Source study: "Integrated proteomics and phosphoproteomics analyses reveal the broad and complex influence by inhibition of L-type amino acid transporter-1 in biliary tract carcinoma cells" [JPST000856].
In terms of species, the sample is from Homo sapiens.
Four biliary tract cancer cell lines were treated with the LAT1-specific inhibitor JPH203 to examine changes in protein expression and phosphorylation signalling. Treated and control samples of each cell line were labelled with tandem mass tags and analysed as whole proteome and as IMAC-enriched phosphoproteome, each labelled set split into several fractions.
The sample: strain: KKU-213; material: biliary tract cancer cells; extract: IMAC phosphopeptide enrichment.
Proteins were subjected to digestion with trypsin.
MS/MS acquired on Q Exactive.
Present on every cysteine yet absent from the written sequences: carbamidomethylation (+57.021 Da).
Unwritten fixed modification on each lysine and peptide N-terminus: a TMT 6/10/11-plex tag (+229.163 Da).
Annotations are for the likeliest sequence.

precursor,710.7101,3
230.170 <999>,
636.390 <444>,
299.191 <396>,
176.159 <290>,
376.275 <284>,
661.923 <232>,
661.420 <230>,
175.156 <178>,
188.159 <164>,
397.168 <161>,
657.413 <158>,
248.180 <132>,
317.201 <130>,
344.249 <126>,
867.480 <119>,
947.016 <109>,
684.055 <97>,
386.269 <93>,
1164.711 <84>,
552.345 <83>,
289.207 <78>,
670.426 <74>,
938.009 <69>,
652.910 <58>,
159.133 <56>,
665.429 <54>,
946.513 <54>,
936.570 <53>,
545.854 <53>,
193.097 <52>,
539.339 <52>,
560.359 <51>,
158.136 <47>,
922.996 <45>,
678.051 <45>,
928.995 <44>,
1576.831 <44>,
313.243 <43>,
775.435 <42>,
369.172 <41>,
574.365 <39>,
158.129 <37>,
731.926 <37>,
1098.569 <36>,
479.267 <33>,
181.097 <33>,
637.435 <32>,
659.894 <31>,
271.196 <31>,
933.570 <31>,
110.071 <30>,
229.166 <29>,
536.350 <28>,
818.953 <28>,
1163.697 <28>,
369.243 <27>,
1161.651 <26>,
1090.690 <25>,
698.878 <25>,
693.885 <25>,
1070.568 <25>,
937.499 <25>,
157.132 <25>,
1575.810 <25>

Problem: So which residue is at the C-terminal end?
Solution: Lysine (K).

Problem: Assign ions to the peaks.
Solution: 376.275: y1, 539.339: y2, 636.390: y3, 1090.690: y5, 545.854: y5++, 574.365: y6++, 659.894: y9++, 731.926: y11++, 775.435: y12++, 818.953: y13++, 867.480: y14++, 397.168: b1, 698.878: b12-H3PO4++, 369.172: a1, 678.051: precursor-H3PO4+++, 230.170: cleaved tag

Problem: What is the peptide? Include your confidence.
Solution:
* S(ph)PSSGSGGGGPKPYK	firm, 98%

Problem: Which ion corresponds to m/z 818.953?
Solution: m/z 818.953 is identified as y13++, representing the last 13 residues (SSGSGGGGPKPYK), charge 2+.

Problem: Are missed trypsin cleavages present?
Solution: No.

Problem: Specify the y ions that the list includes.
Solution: y1, y2, y3, y5, y6, y9, y11, y12, y13 and y14.